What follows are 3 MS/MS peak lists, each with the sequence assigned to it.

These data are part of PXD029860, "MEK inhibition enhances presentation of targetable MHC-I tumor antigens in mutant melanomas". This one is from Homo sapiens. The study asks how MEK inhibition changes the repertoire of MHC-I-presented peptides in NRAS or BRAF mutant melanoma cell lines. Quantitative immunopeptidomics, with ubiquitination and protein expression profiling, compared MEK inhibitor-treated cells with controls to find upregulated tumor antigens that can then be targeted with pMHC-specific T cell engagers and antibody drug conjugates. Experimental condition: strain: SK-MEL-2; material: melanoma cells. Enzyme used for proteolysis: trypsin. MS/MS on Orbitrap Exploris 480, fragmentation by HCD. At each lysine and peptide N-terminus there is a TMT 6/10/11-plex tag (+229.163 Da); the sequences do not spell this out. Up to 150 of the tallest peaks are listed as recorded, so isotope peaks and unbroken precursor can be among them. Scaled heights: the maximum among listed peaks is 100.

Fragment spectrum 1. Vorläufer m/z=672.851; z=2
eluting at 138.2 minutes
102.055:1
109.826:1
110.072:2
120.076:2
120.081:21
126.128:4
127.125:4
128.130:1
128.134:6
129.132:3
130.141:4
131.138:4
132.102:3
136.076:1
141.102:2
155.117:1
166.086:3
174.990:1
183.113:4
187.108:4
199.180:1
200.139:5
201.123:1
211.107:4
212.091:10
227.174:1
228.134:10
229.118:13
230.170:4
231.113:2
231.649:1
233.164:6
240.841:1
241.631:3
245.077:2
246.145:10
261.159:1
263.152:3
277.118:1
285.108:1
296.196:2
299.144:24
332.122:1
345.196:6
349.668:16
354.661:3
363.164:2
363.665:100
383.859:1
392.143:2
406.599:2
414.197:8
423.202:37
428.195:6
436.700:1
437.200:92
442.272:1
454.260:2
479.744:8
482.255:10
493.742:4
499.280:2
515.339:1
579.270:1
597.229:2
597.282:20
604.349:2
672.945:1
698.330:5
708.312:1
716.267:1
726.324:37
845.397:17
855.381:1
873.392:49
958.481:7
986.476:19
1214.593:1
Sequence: DHDEFIINL
Confidence in the match: 99%
Theoretical neutral mass: 1343.6924 Da; Backbone bonds with an ion: 8 of 8; Protein match: Cytoplasmic dynein 2 heavy chain 1 (DYNC2H1, Q8NCM8); Position in protein: 2184-2192; Species: Homo sapiens
Peak annotations: imm E 102.055, imm H 110.072, imm F 120.081, tag reporter 126.128, tag reporter 127.125, tag reporter 128.130, tag reporter 128.134, tag reporter 129.132, tag reporter 130.141, tag reporter 131.138, y_1 132.102, internal II-28 199.180, internal II 227.174, y_2-18 228.134, y_2-17 229.118, cleaved tag 230.170, internal FI-28 233.164, internal DE 245.077, y_2 246.145, internal FI 261.159, internal EF 277.118, b_1 345.196, b_4-18(2+) 354.661, b_4(2+) 363.665, internal DEF 392.143, b_5-18(2+) 428.195, b_5(2+) 437.200, a_2 454.260, b_2 482.255, b_6(2+) 493.742, b_3-18 579.270, b_3 597.282, a_4 698.330, b_4-18 708.312, b_4 726.324, a_5 845.397, b_5-18 855.381, b_5 873.392, a_6 958.481, b_6 986.476

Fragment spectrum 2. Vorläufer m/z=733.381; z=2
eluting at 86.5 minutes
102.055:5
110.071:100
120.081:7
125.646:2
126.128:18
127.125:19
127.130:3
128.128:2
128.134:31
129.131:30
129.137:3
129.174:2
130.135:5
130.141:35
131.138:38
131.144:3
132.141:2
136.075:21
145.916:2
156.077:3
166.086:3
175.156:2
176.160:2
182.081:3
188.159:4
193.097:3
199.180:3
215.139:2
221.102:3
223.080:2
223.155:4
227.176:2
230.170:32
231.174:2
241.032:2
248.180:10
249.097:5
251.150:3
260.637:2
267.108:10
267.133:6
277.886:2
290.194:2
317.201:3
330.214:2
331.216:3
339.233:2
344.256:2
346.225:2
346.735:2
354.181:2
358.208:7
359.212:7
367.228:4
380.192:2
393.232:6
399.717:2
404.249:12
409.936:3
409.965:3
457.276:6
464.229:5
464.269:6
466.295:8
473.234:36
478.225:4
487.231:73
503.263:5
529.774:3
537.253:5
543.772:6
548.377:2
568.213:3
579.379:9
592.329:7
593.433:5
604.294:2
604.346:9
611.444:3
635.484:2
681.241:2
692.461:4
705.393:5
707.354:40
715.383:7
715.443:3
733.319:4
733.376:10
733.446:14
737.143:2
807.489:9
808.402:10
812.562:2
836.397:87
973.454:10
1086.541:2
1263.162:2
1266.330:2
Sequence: YAQDEHLITF
Confidence in the match: 99%
Theoretical neutral mass: 1464.7452 Da; Backbone bonds with an ion: 9 of 9; Protein match: U5 small nuclear ribonucleoprotein 200 kDa helicase (SNRNP200, O75643); Position in protein: 1245-1254; Species: Homo sapiens
Peak annotations: imm E 102.055, imm H 110.071, imm F 120.081, tag reporter 126.128, tag reporter 127.125, tag reporter 127.130, tag reporter 128.128, tag reporter 128.134, tag reporter 129.131, tag reporter 129.137, tag reporter 130.135, tag reporter 130.141, tag reporter 131.138, tag reporter 131.144, tag reporter M+1 132.141, imm Y 136.075, y_1 166.086, internal LI-28 199.180, internal IT 215.139, internal HL-28 223.155, internal LI 227.176, cleaved tag 230.170, cleaved tag M+1 231.174, internal EH-18 249.097, internal HL 251.150, internal EH 267.108, y_2 267.133, internal EHL 380.192, b_1 393.232, b_2 464.269, b_6-18(2+) 478.225, b_6(2+) 487.231, b_7(2+) 543.772, b_3 592.329, b_4 707.354, precursor(2+) 733.376, a_5 808.402, b_5 836.397, b_6 973.454, b_7 1086.541

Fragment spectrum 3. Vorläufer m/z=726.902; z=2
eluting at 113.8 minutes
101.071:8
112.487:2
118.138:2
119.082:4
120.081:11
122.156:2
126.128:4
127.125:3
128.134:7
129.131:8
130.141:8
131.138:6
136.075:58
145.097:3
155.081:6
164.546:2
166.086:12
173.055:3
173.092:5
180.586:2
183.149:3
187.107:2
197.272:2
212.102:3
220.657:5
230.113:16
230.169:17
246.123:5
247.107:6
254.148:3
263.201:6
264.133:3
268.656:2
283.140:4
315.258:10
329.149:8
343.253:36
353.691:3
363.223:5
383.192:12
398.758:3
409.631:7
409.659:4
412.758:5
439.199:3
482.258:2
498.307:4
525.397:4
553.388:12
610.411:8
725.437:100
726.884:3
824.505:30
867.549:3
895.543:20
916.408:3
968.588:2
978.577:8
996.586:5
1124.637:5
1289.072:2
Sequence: LPIGDVATQYF
Confidence in the match: 99%
Theoretical neutral mass: 1451.7863 Da; Backbone bonds with an ion: 8 of 10; Protein match: T-complex protein 1 subunit eta (CCT7, Q99832); Position in protein: 293-303; Species: Homo sapiens
Peak annotations: imm Q 101.071, imm F 120.081, tag reporter 126.128, tag reporter 127.125, tag reporter 128.134, tag reporter 129.131, tag reporter 130.141, tag reporter 131.138, imm Y 136.075, internal AT-28 145.097, internal AT-18 155.081, y_1 166.086, internal GD 173.055, internal AT 173.092, internal TQ-18 212.102, internal TQ 230.113, cleaved tag 230.169, a_1 315.258, y_2 329.149, b_1 343.253, internal PIGD 383.192, y_3-18 439.199, internal PIGDV 482.258, a_3 525.397, b_3 553.388, b_4 610.411, b_6 824.505, a_7 867.549, b_7 895.543, a_8 968.588, b_8-18 978.577, b_8 996.586, b_9 1124.637